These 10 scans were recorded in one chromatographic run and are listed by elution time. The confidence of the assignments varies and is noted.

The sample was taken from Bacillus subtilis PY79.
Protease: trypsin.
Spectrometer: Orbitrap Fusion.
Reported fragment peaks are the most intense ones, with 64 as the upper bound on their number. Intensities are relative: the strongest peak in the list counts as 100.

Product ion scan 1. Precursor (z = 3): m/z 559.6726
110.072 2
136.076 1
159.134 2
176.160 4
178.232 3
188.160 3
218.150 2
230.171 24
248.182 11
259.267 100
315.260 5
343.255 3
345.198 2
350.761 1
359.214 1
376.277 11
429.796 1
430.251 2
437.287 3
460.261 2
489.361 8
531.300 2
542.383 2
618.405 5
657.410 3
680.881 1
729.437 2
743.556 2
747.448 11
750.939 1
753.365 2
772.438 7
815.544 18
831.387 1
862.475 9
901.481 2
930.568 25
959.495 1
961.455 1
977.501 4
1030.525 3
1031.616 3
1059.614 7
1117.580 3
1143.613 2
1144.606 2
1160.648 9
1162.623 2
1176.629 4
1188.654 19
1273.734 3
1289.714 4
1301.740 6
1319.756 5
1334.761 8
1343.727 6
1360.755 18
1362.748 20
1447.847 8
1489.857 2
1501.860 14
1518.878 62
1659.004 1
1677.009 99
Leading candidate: [+229.1629]-IK[+229.1629]N[+0.9840]DEELK[+229.1629]
Estimated confidence: very high
Error: -0.3 ppm
Annotation: 376.28 is y(1), 489.36 is y(2), 618.41 is y(3), 747.45 is y(4), 862.48 is y(5), 977.50 is y(6), 1334.76 is y(7), 343.26 is b(1), 350.76 is b(2)++, 815.54 is b(3), 930.57 is b(4), 1059.61 is b(5), 1188.65 is b(6), 1301.74 is b(7), 729.44 is y(4)-H2O, 959.50 is y(6)-H2O, 315.26 is a(1), 1031.62 is a(5), 1677.01 is precursor, 230.17 is intact tag

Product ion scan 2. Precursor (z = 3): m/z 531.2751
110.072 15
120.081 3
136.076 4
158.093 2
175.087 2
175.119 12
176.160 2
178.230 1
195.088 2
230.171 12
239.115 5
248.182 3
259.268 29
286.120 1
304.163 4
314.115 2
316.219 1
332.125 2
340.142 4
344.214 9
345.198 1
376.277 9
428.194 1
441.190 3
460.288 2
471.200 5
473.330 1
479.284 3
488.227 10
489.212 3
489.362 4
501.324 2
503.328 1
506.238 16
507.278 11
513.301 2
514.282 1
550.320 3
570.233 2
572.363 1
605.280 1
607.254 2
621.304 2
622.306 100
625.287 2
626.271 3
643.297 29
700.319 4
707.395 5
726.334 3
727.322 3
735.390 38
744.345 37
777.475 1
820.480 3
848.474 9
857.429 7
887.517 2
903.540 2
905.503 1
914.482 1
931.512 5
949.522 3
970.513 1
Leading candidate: [+229.1629]-NYDLITHW[+15.9949]ER
Estimated confidence: moderate
Annotation: 175.12 is y(1), 304.16 is y(2), 506.24 is y(3), 643.30 is y(4), 744.35 is y(5), 857.43 is y(6), 970.51 is y(7), 344.21 is b(1), 507.28 is b(2), 622.31 is b(3), 735.39 is b(4), 848.47 is b(5), 949.52 is b(6), 158.09 is y(1)-NH3, 488.23 is y(3)-H2O, 489.21 is y(3)-NH3, 625.29 is y(4)-H2O, 626.27 is y(4)-NH3, 726.33 is y(5)-H2O, 727.32 is y(5)-NH3, 605.28 is b(3)-NH3, 931.51 is b(6)-H2O, 316.22 is a(1), 479.28 is a(2), 707.40 is a(4), 820.48 is a(5), 239.12 is internal TH, 314.12 is internal W[+15.9949]E-H2O, 332.13 is internal W[+15.9949]E, 340.14 is internal HW[+15.9949], 441.19 is internal THW[+15.9949], 570.23 is internal THW[+15.9949]E, 110.07 is immonium H, 136.08 is immonium Y, 230.17 is intact tag

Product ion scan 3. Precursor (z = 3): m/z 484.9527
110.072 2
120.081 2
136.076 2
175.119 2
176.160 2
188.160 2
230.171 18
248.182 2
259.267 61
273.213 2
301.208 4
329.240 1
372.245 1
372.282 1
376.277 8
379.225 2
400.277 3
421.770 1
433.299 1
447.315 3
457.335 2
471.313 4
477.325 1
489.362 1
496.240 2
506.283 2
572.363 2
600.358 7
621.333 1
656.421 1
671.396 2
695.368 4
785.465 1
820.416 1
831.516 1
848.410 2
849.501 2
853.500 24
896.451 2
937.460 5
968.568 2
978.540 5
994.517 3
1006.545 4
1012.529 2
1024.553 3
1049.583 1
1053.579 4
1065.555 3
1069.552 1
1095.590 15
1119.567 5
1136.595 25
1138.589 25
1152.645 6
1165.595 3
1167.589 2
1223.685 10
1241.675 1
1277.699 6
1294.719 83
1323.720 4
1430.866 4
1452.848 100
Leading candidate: [+229.1629]-AVAEALAEAK[+229.1629] plus a sodium ion in place of a proton (+21.982 Da), site not determined
Estimated confidence: low
Annotation: 376.28 is y(1), 447.32 is y(2), 853.50 is y(6), 1053.58 is y(8), 1152.65 is y(9), 301.21 is b(1), 400.28 is b(2), 471.31 is b(3), 600.36 is b(4), 671.40 is b(5), 1006.55 is b(8), 273.21 is a(1), 372.28 is a(2), 572.36 is a(4), 1452.85 is precursor, 230.17 is intact tag

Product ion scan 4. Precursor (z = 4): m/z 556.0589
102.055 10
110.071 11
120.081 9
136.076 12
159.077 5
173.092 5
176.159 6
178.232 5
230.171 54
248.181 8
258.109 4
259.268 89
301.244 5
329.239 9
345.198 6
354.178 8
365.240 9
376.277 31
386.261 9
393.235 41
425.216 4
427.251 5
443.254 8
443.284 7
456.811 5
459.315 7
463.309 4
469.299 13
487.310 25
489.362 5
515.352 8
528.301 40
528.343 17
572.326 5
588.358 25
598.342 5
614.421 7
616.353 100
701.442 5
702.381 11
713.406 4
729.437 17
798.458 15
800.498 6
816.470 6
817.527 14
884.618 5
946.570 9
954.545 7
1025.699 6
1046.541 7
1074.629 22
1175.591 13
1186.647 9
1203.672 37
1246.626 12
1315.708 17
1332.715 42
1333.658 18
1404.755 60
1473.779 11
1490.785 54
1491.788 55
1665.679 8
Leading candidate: [+229.1629]-VGTELSAEEQEWVRK[+229.1629] picked at isotope +2
Estimated confidence: very high
Annotation: 376.28 is y(1), 817.53 is y(4), 946.57 is y(5), 1074.63 is y(6), 1203.67 is y(7), 1332.72 is y(8), 702.38 is y(9)++, 1490.79 is y(10), 329.24 is b(1), 386.26 is b(2), 487.31 is b(3), 616.35 is b(4), 729.44 is b(5), 816.47 is b(6), 515.35 is y(2)-NH3, 614.42 is y(3)-NH3, 800.50 is y(4)-NH3, 1186.65 is y(7)-NH3, 469.30 is b(3)-H2O, 598.34 is b(4)-H2O, 798.46 is b(6)-H2O, 301.24 is a(1), 459.32 is a(3), 588.36 is a(4), 701.44 is a(5), 159.08 is internal GT, 258.11 is internal EQ, 102.06 is immonium E, 230.17 is intact tag, 1491.79 is y(10) isotope

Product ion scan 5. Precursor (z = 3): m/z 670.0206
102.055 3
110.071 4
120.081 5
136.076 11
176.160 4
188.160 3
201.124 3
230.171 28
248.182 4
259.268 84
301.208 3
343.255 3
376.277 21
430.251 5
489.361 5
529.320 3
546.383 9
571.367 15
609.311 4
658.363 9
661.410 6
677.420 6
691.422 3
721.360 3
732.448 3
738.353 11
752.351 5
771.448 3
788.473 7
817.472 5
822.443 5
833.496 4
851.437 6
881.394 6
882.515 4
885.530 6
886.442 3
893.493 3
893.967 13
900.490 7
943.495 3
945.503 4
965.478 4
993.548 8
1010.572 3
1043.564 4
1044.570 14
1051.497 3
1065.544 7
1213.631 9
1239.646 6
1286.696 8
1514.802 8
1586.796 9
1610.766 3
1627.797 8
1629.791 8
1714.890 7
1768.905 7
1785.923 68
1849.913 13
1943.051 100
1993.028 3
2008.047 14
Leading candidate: [+229.1629]-EMFDELGAPPSDIK[+229.1629] picked at isotope +1
Estimated confidence: high
Annotation: 376.28 is y(1), 489.36 is y(2), 691.42 is y(4), 788.47 is y(5), 885.53 is y(6), 752.35 is b(4), 881.39 is b(5), 1051.50 is b(7), 771.45 is y(5)-NH3, 102.06 is immonium E, 120.08 is immonium F, 230.17 is intact tag

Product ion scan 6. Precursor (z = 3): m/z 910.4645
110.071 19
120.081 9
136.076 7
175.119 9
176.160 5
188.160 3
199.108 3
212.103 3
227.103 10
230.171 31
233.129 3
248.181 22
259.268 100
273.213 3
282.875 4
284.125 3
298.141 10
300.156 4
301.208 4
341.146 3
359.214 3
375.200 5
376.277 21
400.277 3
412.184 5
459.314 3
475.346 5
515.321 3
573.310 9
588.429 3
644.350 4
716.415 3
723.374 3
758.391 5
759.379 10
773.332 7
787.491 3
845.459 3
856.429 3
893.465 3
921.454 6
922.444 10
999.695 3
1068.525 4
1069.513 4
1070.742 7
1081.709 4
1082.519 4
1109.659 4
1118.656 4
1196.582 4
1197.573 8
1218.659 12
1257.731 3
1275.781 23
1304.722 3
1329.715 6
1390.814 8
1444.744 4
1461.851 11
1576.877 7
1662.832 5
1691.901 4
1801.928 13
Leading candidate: [+229.1629]-EVDANYFQHIPYLEQEM[+15.9949]K[+229.1629] picked at isotope +1
Estimated confidence: moderate
Annotation: 376.28 is y(1), 359.21 is b(1), 573.31 is b(3), 644.35 is b(4), 758.39 is b(5), 921.45 is b(6), 1068.53 is b(7), 1196.58 is b(8), 459.31 is y(2)-CH4SO, 716.42 is y(4)-CH4SO, 845.46 is y(5)-CH4SO, 1218.66 is y(8)-CH4SO, 1801.93 is b(13)-H2O, 893.47 is a(6), 110.07 is immonium H, 120.08 is immonium F, 136.08 is immonium Y, 230.17 is intact tag

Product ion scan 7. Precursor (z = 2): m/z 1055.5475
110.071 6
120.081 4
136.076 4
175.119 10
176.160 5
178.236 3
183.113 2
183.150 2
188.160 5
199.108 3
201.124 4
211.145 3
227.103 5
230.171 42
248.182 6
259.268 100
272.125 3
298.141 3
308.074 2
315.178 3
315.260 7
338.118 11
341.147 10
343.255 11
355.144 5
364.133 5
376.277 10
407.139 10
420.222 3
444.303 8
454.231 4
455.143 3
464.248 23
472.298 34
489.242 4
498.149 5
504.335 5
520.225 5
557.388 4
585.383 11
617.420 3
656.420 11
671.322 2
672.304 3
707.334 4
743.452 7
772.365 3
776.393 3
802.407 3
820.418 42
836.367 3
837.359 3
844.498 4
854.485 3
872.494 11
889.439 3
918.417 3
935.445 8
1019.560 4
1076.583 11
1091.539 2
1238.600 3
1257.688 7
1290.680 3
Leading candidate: [+229.1629]-LEIASEFGVN[+0.9840]LGADTTSR
Estimated confidence: very high
Error: +0.6 ppm
Annotation: 175.12 is y(1), 464.25 is y(4), 707.33 is y(7), 820.42 is y(8), 935.45 is y(9), 1091.54 is y(11), 1238.60 is y(12), 343.26 is b(1), 472.30 is b(2), 585.38 is b(3), 656.42 is b(4), 743.45 is b(5), 872.49 is b(6), 1019.56 is b(7), 1076.58 is b(8), 1290.68 is b(10), 802.41 is y(8)-H2O, 918.42 is y(9)-NH3, 854.49 is b(6)-H2O, 315.26 is a(1), 444.30 is a(2), 557.39 is a(3), 844.50 is a(6), 272.13 is internal GVN[+0.9840], 120.08 is immonium F, 230.17 is intact tag

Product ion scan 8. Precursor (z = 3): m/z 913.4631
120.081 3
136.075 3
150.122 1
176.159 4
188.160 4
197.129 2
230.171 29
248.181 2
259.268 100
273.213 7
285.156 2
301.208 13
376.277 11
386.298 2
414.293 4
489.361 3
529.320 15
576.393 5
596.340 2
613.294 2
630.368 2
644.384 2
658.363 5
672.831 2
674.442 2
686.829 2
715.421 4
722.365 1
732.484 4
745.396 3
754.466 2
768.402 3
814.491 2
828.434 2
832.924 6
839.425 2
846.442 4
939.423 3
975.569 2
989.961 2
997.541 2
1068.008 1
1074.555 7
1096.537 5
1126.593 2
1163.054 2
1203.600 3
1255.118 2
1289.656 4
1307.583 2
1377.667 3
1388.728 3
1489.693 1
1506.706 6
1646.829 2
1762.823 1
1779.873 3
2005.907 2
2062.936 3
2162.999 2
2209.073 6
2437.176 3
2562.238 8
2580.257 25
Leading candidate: [+229.1629]-AIDESTIDEFVYENEGVSLK[+229.1629] + a sodium ion in place of a proton (+21.982 Da) (site open)
Estimated confidence: high
Annotation: 376.28 is y(1), 489.36 is y(2), 576.39 is y(3), 732.48 is y(5), 975.57 is y(7), 1126.59 is y(8), 1289.66 is y(9), 1388.73 is y(10), 768.40 is y(11)++, 832.92 is y(12)++, 1779.87 is y(13), 1163.05 is y(18)++, 301.21 is b(1), 414.29 is b(2), 529.32 is b(3), 658.36 is b(4), 745.40 is b(5), 846.44 is b(6), 1074.56 is b(8), 1203.60 is b(9), 2163.00 is b(17), 1646.83 is y(12)-H2O, 1096.54 is y(17)-H2O++, 828.43 is b(6)-H2O, 273.21 is a(1), 386.30 is a(2), 630.37 is a(4), 120.08 is immonium F, 136.08 is immonium Y, 230.17 is intact tag

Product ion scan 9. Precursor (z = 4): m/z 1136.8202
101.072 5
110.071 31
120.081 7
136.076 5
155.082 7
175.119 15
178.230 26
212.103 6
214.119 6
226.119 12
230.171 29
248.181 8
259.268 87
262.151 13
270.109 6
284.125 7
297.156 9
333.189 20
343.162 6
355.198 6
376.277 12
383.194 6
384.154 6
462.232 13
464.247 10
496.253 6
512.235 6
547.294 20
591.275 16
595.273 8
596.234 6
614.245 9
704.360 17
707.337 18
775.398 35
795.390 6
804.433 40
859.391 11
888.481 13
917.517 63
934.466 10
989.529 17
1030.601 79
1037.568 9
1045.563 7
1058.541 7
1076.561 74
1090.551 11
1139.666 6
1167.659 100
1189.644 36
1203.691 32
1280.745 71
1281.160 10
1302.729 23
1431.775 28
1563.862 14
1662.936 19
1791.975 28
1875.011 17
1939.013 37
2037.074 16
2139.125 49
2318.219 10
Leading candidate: [+229.1629]-TTDVTGIIHLPEGVEMVMPGDN[+0.9840]TEMNVELISTIAIEEGTR picked at isotope +2
Estimated confidence: very low
Lower-ranked matches: [+229.1629]-TTDVTGIIHLPEGVEMVMPGDNTEMN[+0.9840]VELISTIAIEEGTR picked at isotope +2 [very low]; [+229.1629]-TTDVTGIIHLPEGVEMVMPGDNTEMNVELISTIAIEEGTR picked at isotope +3 [very low]
The extra dalton could be deamidation or an isotope peak.
Annotation for the first candidate: 175.12 is y(1), 333.19 is y(3), 462.23 is y(4), 591.28 is y(5), 704.36 is y(6), 775.40 is y(7), 888.48 is y(8), 989.53 is y(9), 1076.56 is y(10), 1189.64 is y(11), 1302.73 is y(12), 1431.78 is y(13), 547.29 is b(3), 804.43 is b(6), 917.52 is b(7), 1030.60 is b(8), 1167.66 is b(9), 1280.75 is b(10), 1563.86 is b(13), 1662.94 is b(14), 1791.98 is b(15), 1058.54 is y(10)-H2O, 1139.67 is a(9), 155.08 is internal PG, 214.12 is internal NV, 270.11 is internal PGD, 284.13 is internal PEG, 343.16 is internal NVE, 383.19 is internal PEGV, 512.24 is internal PEGVE, 110.07 is immonium H, 230.17 is intact tag

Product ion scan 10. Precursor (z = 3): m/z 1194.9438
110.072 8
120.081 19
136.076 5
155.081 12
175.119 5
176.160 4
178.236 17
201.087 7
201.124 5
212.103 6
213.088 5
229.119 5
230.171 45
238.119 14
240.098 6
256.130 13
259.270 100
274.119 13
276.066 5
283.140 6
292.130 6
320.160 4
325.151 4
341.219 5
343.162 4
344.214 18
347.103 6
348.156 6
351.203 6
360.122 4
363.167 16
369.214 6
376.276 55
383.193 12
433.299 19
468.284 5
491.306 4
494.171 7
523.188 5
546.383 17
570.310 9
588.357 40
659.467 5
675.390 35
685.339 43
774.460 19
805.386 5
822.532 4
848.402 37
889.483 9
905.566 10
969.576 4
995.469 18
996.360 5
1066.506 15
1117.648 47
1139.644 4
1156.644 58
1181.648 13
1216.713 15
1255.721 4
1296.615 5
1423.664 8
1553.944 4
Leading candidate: [+229.1629]-NPEN[+0.9840]YFAEVEQATFSPGTLVPGIDVSPDK[+229.1629] picked at isotope +2
Estimated confidence: high
Annotation: 376.28 is y(1), 491.31 is y(2), 588.36 is y(3), 675.39 is y(4), 774.46 is y(5), 889.48 is y(6), 1156.64 is y(9), 1255.72 is y(10), 344.21 is b(1), 570.31 is b(3), 685.34 is b(4), 848.40 is b(5), 995.47 is b(6), 1066.51 is b(7), 1423.66 is b(10), 155.08 is internal PG, 201.09 is internal AE, 201.12 is internal EV-CO, 213.09 is internal PD, 229.12 is internal EV, 238.12 is internal PGT-H2O, 256.13 is internal PGT, 320.16 is internal ATF, 343.16 is internal SPGT, 348.16 is internal FAE, 369.21 is internal PGTL, 383.19 is internal PGID, 468.28 is internal PGTLV, 120.08 is immonium F, 136.08 is immonium Y, 230.17 is intact tag